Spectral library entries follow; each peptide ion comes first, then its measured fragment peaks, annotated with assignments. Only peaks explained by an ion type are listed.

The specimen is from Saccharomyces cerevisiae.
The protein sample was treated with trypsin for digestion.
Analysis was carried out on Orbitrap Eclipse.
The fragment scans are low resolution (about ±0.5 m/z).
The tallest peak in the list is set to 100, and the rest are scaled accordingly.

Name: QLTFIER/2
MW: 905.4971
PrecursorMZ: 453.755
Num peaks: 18
175.2 2 y1
214.2 2 a2
242.1 3 b2
304.2 17 y2
326.2 4 b3-NH3
333.2 5 y5++
417.3 14 y3
418.2 3 y3 isotope
444.8 100 parent-H2O++
473.2 7 b4-NH3
474.2 2 b4-NH3 isotope
564.3 7 y4
565.3 3 y4 isotope
586.3 11 b5-NH3
587.3 4 b5-NH3 isotope
665.3 10 y5
666.4 4 y5 isotope
715.3 2 b6-NH3
Confidence in the match: confident, 99%